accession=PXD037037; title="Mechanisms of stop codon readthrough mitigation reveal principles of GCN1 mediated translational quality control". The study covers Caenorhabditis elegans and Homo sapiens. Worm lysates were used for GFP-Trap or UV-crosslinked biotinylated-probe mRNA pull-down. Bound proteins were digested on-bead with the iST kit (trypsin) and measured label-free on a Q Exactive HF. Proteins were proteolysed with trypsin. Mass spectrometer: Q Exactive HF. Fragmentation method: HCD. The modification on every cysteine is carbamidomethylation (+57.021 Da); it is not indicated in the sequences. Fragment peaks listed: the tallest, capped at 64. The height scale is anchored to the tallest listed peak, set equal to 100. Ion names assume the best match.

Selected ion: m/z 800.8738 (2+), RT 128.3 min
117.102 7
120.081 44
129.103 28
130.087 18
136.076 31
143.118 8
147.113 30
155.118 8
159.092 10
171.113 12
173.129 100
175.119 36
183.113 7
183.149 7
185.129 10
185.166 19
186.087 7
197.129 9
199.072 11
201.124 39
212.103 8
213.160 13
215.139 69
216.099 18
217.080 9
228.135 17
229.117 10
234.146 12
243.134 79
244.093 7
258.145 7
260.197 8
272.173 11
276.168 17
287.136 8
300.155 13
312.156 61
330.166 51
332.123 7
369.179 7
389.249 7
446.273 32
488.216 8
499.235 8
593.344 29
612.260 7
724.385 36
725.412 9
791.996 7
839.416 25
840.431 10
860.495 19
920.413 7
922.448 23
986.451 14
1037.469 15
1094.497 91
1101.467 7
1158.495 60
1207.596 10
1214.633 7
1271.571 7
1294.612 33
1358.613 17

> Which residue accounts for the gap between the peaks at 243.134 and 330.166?
Between the peaks lies a gap of 87.032, matching serine (S), for which the residue mass is 87.032.

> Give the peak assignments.
ion	m/z
imm. F	120.081
int. IG-CO	143.118
int. IG	171.113
int. SI-CO	173.129
y1	175.119
int. SI-H2O	183.113
int. SI	201.124
a2	215.139
b2	243.134
int. SIG	258.145
y2	276.168
b3-H2O	312.156
b3	330.166
y3	389.249
y4	446.273
y5	593.344
y6	724.385
y7	839.416
y8-CH4SO	922.448
y8	986.451
y9-CH4SO	1037.469
y10-CH4SO	1094.497
y9	1101.467
y10	1158.495
y11	1271.571
y12-CH4SO	1294.612
y12	1358.613

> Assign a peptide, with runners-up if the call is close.
IESIGDM(ox)DMFGLTR
Chance of being right: 0.99